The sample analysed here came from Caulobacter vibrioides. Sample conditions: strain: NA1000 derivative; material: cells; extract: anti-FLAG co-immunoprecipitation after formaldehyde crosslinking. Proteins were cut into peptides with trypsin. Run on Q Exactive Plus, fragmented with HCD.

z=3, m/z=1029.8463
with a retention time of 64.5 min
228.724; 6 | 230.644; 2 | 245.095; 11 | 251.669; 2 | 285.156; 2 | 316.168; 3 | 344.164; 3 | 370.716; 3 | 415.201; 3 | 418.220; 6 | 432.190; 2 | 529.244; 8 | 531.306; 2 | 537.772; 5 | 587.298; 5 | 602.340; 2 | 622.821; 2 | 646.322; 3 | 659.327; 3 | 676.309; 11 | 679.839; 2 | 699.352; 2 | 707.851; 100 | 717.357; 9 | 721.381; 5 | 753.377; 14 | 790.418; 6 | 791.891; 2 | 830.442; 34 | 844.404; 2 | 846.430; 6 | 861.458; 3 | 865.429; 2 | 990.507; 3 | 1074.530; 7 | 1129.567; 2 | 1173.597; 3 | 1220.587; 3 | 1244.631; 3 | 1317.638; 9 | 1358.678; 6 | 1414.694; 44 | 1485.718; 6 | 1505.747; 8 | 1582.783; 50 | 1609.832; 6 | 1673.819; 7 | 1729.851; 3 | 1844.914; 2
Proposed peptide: unidentified
Neutral mass: 3086.517 Da